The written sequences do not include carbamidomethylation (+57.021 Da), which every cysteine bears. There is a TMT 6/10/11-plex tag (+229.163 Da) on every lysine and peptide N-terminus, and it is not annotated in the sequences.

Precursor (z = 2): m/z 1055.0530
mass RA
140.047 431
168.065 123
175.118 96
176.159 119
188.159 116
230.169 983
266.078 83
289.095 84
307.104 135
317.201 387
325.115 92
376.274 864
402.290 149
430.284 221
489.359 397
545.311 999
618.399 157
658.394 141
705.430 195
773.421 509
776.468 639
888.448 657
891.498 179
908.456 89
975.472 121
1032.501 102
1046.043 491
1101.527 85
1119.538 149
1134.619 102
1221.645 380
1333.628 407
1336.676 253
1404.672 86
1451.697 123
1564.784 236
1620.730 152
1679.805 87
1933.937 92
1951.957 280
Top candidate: SIDLDDSGSVDASEIK
Conf.: very high
Mods: only the fixed ones
Chemical formula: C83[13C]8H151N19[15N]2O35
Monoisotopic mass: 2108.0891 Da
Mass error: +1.1 ppm
Intensity explained: 84%
Backbone bonds with an ion: 15 of 15
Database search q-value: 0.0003
Organism: Nematostella vectensis
Observed mass: 2108.091 Da
Residues the ladder does not order: none
Peak assignments: 230.17: intact tag, 317.20: b1, 376.27: y1, 402.29: a2, 430.28: b2, 489.36: y2, 545.31: b3, 618.40: y3, 658.39: b4, 705.43: y4, 773.42: b5, 776.47: y5, 888.45: b6, 891.50: y6, 975.47: b7, 1032.50: b8, 1046.04: precursor-H2O²⁺, 1101.53: b9-H2O, 1119.54: b9, 1134.62: y9, 1221.65: y10, 1333.63: b11, 1336.68: y11, 1404.67: b12, 1451.70: y12, 1564.78: y13, 1620.73: b14, 1679.81: y14

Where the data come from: The sample analysed here came from Nematostella vectensis. Sample conditions: material: decellularized mesoglea (extracellular matrix). Proteolytic enzyme: trypsin. Mass spectrometer: Q Exactive.